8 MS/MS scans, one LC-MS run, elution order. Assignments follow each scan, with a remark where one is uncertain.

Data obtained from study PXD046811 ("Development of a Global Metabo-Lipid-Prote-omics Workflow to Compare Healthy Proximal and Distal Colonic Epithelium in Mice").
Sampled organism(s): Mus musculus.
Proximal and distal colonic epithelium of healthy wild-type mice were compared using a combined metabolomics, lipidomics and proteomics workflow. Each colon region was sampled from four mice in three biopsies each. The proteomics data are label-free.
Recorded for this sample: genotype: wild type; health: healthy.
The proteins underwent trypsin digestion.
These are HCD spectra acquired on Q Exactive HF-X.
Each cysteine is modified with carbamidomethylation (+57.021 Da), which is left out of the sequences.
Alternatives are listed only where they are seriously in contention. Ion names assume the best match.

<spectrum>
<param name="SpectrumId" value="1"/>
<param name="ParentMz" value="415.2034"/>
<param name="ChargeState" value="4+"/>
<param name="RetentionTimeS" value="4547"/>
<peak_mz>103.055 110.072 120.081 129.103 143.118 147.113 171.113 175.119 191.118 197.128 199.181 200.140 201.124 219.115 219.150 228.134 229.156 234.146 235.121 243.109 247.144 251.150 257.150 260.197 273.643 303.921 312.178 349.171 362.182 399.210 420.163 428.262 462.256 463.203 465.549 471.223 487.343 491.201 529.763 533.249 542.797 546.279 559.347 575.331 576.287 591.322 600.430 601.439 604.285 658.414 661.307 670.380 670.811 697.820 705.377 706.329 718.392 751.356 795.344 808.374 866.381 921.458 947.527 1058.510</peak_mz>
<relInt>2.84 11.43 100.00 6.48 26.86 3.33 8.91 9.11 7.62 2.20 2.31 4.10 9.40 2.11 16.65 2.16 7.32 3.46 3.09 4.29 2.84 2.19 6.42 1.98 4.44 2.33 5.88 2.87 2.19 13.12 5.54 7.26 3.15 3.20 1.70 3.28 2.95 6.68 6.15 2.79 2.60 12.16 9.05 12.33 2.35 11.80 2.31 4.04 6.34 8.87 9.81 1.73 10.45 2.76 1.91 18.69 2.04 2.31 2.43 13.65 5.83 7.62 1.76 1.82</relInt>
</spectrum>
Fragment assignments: 175.12 is y1 +R, 312.18 is y2 +H, 399.21 is y3 +S, 546.28 is y4 +F, 273.64 is y4++, 661.31 is y5 +D, 808.37 is y6 +F, 921.46 is y7 +L, 1058.51 is y8 +H, 529.76 is y8++, 670.81 is y11++ +N(-17.03)GQ, 706.33 is y12++ +A, 471.22 is y12+++, 247.14 is b2 +VF, 697.82 is y12-NH3++, 219.15 is a2, 191.12 is int(FA-CO), 219.12 is int(FA), 251.15 is int(HL), 420.16 is int(N(-17.03)GQH), 110.07 is immonium H, 120.08 is immonium F
Peptide candidates:
1. VFAN(-17.03)GQHLFDFSHR | toss-up
2. VFANGQ(-17.03)HLFDFSHR | long shot
The doubt is over which residue is modified.
Measured neutral mass: 1656.784 Da

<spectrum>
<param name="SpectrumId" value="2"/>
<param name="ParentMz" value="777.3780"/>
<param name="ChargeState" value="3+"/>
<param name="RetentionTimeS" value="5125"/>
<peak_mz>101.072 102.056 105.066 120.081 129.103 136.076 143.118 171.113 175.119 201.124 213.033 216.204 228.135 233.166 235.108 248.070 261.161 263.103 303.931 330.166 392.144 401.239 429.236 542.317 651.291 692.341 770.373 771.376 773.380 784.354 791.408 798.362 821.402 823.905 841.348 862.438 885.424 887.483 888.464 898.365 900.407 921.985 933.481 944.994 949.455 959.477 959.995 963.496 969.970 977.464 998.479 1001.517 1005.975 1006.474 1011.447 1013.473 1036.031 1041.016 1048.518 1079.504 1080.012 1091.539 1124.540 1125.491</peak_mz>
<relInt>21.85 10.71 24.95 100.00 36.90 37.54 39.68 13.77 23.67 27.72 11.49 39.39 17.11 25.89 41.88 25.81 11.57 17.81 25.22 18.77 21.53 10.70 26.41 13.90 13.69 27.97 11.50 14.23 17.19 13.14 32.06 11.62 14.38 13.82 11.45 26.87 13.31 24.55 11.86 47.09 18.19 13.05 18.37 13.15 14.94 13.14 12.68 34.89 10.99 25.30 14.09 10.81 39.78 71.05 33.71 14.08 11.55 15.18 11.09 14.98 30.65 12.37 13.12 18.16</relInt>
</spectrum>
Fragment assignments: 175.12 is y1 +R, 692.34 is y5, 791.41 is y6 +V, 862.44 is y7 +A, 963.50 is y8 +T, 1091.54 is y9 +Q, 773.38 is y13++, 823.91 is y14++ +T, 263.10 is b2 +DF, 392.14 is b3 +E, 784.35 is b6 +YKT, 1125.49 is b9 +PDE, 235.11 is a2, 101.07 is immonium Q, 102.06 is immonium E, 120.08 is immonium F, 136.08 is immonium Y
Peptide candidates:
1. DFEYKTPDELQTAVEEMKR selected as M+1 | near certain
Modifications: none; Molecular formula: C101H157N25O36S; Calculated monoisotopic mass: 2328.0944 Da; Cleavages seen: 11 of 18; From protein: Dystrophin (Dmd, P11531); Protein positions: 1186-1204; Measured neutral mass: 2329.112 Da (M+1 peak); Order not shown by the fragments: D1-F2, Y4-K5, P7-E9, E15-K18

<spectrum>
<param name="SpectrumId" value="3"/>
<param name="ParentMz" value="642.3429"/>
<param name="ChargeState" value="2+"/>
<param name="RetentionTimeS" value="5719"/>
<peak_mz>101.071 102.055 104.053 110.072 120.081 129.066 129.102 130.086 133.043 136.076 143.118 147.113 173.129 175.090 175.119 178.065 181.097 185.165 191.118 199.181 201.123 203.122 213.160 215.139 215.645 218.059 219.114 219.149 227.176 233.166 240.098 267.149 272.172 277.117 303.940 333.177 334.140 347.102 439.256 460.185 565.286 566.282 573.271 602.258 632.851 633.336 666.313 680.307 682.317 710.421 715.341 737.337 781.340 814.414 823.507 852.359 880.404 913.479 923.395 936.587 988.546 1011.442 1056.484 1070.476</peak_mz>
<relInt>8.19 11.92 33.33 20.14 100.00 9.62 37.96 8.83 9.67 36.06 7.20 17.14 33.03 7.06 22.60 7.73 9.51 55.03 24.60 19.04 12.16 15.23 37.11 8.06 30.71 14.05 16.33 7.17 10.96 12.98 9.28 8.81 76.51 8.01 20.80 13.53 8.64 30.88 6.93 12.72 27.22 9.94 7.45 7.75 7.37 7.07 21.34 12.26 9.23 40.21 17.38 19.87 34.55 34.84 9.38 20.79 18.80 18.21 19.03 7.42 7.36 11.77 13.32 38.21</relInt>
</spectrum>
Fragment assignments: 175.12 is y1 +R, 272.17 is y2 +P, 710.42 is y6, 823.51 is y7 +L, 936.59 is y8 +L, 218.06 is b2 +CG, 347.10 is b3 +E, 460.19 is b4 +L, 573.27 is b5 +L, 133.04 is a1, 633.34 is parent-NH3++, 102.06 is immonium E
Peptide candidates:
1. CGELLPLIDPR selected as M+1 | very likely
Modifications: only the fixed ones; Molecular formula: C56H95N15O17S; Calculated monoisotopic mass: 1281.6751 Da; Cleavages seen: 6 of 10; From protein: NAD-dependent protein lipoamidase sirtuin-4, mitochondrial (Sirt4, Q8R216); Protein positions: 301-311; Measured neutral mass: 1282.671 Da (M+1 peak); Order not shown by the fragments: C1-G2, P6-D9

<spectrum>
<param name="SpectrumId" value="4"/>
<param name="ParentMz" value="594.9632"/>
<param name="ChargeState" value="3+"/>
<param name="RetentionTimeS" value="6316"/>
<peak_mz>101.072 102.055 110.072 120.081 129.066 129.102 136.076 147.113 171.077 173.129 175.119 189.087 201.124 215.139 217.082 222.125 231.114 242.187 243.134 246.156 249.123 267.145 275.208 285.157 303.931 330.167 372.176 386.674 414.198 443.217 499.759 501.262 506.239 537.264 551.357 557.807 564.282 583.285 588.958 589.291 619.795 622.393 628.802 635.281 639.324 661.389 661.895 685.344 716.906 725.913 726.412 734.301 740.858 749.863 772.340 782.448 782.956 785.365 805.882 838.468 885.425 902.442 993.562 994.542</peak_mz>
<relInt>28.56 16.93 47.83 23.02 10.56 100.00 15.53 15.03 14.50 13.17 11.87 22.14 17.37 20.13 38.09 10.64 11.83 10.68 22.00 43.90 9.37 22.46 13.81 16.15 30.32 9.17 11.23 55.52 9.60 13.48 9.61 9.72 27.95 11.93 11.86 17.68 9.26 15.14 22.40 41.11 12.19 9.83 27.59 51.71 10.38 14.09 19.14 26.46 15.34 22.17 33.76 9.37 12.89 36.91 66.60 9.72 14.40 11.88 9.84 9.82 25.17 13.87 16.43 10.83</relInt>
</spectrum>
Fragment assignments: 175.12 is y1 +R, 246.16 is y2 +A, 506.24 is y4 +ME, 635.28 is y5 +E, 772.34 is y6 +H, 386.67 is y6++, 885.43 is y7 +L, 443.22 is y7++, 499.76 is y8++ +I, 564.28 is y9++ +E, 628.80 is y10++ +E, 685.34 is y11++ +L, 749.86 is y12++ +E, 285.16 is b2 +K(+27.99)Q, 414.20 is b3 +E, 785.37 is b6 +LEE, 639.32 is b10++, 619.80 is y10-H2O++, 740.86 is y12-H2O++, 267.15 is b2-H2O, 129.10 is a1, 588.96 is parent-H2O+++, 589.29 is parent-NH3+++, 215.14 is int(EL-CO), 243.13 is int(EL), 372.18 is int(ELE), 101.07 is immonium Q, 102.06 is immonium E, 110.07 is immonium H
Peptide candidates:
1. K(+27.99)QELEEILHEMEAR | long shot
2. (+27.99)-KQELEEILHEMEAR | long shot
The doubt is over which residue is modified.
Measured neutral mass: 1781.868 Da

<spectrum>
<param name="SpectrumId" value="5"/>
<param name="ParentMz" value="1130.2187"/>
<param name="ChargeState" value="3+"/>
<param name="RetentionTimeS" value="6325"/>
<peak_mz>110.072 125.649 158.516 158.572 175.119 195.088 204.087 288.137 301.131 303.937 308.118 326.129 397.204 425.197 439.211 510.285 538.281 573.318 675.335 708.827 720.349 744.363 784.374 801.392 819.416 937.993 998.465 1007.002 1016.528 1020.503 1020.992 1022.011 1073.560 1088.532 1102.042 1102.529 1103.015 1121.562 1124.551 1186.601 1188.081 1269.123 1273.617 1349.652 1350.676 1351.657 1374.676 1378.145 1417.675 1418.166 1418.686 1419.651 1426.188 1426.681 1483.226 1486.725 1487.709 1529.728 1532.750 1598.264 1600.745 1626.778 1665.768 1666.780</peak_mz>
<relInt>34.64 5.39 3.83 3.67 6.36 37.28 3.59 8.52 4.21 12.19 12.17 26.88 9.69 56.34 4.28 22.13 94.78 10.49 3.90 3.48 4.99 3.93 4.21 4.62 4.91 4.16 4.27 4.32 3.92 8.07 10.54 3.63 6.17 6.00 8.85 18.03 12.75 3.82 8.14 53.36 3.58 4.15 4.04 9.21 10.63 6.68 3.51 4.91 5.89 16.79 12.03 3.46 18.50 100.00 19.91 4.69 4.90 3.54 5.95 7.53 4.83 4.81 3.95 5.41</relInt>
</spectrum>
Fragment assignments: 175.12 is y1 +R, 720.35 is y6, 819.42 is y7 +V, 1186.60 is y11, 675.34 is y12++ +Y, 1486.73 is y13 +H, 1426.19 is y25++, 195.09 is b2 +HG, 326.13 is b3 +M, 425.20 is b4 +V, 538.28 is b5 +I, 1020.50 is b18++, 1007.00 is y18-H2O++, 1121.56 is y20-NH3++, 1417.68 is y25-NH3++, 308.12 is b3-H2O, 998.47 is b9-H2O, 1483.23 is b27-H2O++, 397.20 is a4, 510.29 is a5, 1124.55 is parent-NH3+++, 288.14 is int(GMV), 301.13 is int(HY), 110.07 is immonium H, 1418.17 is y25-NH3++ 13C
Peptide candidates:
1. HGMVIPSMYNN(+0.98)LGLFINHYPNGVVTVNCAR | long shot
2. HGMVIPSMYN(+0.98)NLGLFINHYPNGVVTVNCAR | long shot
3. HGMVIPSMYNNLGLFIN(+0.98)HYPNGVVTVNCAR | long shot
The doubt is over which residue is modified.
From protein: Periostin (Postn, Q62009); Protein positions: 183-212; Measured neutral mass: 3387.634 Da

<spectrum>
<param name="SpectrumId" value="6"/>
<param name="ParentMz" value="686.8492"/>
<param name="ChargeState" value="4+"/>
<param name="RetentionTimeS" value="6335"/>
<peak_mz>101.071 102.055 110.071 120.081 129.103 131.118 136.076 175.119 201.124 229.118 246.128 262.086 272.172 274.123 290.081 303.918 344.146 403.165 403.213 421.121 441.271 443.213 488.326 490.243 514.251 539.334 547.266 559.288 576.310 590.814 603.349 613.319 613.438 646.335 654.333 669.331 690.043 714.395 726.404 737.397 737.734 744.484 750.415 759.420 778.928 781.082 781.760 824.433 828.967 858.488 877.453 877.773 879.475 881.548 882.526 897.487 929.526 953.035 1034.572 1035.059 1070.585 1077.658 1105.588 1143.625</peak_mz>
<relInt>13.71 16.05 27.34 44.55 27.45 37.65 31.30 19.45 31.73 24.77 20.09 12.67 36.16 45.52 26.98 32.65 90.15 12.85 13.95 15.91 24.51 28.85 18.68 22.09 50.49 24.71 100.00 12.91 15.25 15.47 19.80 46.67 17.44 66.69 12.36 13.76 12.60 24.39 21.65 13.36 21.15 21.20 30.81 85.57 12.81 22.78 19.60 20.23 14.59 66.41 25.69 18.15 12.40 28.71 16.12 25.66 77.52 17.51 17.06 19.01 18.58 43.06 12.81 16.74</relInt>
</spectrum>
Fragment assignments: 175.12 is y1 +R, 613.44 is y5, 744.48 is y6 +M, 881.55 is y7 +H, 441.27 is y7++, 1077.66 is y9 +PV, 539.33 is y9++, 828.97 is y14++, 953.04 is y16++ +FT, 1034.57 is y17++ +Y, 690.04 is y17+++, 1105.59 is y19++ +AA, 737.40 is y19+++, 781.08 is y20+++ +M, 877.45 is y22+++ +CE, 274.12 is b2 +IC, 403.17 is b3 +E, 246.13 is a2, 421.12 is int(CEM), 101.07 is immonium Q, 102.06 is immonium E, 110.07 is immonium H, 120.08 is immonium F, 136.08 is immonium Y, 737.73 is y19+++ 13C
Peptide candidates:
1. ICEMAAYFTHSNLQPVHMILVLR selected as M+1 | long shot
2. ICEMAAYFTHSN(+0.98)LQPVHMILVLR | long shot
A deamidated peptide is hard to tell from a heavier isotope of the unmodified one.
Measured neutral mass: 2743.368 Da (M+1 peak)

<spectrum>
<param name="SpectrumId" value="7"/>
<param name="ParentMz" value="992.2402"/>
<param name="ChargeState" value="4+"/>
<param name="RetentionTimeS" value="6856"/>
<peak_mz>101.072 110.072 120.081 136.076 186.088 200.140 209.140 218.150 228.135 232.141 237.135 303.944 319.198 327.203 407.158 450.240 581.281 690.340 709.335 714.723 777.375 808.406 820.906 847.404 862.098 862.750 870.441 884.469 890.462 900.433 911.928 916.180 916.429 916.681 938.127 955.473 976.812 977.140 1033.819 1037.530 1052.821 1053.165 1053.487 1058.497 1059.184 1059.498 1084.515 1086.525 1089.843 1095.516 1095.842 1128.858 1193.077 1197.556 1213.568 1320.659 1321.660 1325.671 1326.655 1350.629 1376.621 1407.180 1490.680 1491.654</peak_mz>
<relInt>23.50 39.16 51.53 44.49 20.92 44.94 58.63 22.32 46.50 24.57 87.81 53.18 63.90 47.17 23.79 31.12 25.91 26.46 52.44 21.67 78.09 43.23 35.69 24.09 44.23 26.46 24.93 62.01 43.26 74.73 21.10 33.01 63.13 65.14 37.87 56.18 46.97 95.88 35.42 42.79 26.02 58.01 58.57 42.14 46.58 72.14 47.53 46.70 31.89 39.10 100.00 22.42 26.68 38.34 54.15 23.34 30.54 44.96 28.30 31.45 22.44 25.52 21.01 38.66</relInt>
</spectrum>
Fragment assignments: 232.14 is y2 +GR, 690.34 is y6, 777.38 is y7 +S, 890.46 is y8 +L, 1037.53 is y9 +F, 1197.56 is y10 +C, 1213.57 is y33+++, 228.14 is b2 +NL, 327.20 is b3 +V, 1193.08 is b22++, 1320.66 is b25++ +LAA, 976.81 is b27+++ +QC, 200.14 is a2, 101.07 is immonium Q, 110.07 is immonium H, 120.08 is immonium F, 977.14 is b27+++ 13C
Peptide candidates:
1. NLVLTGVGSLTLHDPHPTCWADLAAQCFLSEESLGR selected as M+1 | very likely
Modifications: only the fixed ones; Molecular formula: C173H270N48O55S2; Calculated monoisotopic mass: 3963.9248 Da; Cleavages seen: 10 of 35; Measured neutral mass: 3964.932 Da (M+1 peak); Order not shown by the fragments: N1-L2, L4-D22, L23-A25, E31-L34, G35-R36

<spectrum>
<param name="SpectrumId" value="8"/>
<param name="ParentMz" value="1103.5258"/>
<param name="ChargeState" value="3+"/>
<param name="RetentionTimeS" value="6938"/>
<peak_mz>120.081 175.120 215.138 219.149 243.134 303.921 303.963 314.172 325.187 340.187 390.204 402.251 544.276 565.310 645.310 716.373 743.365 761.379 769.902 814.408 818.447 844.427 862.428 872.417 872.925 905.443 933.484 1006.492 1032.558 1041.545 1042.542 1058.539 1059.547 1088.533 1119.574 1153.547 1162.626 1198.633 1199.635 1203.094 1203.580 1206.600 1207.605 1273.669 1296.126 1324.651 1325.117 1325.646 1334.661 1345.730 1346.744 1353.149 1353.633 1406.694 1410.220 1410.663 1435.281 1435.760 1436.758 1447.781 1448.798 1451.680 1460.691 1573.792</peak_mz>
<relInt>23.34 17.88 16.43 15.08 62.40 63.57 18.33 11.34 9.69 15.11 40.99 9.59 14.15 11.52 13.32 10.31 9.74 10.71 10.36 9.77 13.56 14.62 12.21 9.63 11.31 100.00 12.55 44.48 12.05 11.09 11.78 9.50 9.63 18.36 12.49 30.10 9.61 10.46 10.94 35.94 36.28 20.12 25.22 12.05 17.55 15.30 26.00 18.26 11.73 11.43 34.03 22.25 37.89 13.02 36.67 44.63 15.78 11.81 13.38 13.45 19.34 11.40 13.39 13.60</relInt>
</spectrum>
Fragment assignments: 175.12 is y1 +R, 933.48 is y8, 1032.56 is y9 +V, 1436.76 is y13, 1153.55 is y21++, 1203.09 is y22++ +V, 1296.13 is y23++ +W, 1324.65 is y24++ +G, 1353.15 is y25++ +G, 1410.66 is y26++ +N(+0.98), 243.13 is b2 +LE, 390.20 is b3 +F, 1199.64 is y11-NH3, 1451.68 is y27-NH3++, 215.14 is a2, 120.08 is immonium F
Peptide candidates:
1. LEFVN(+0.98)GGWVMNDEAATHYGAIVDQMTLGLR | very likely
Modifications: deamidation on N5; Molecular formula: C146H222N38O46S2; Calculated monoisotopic mass: 3307.5642 Da; Cleavages seen: 12 of 29; From protein: Lysosomal alpha-mannosidase (Man2b1, O09159); Protein positions: 148-177; Measured neutral mass: 3307.556 Da; Order not shown by the fragments: L1-E2, M10-H17, Y18-I21, D23-L29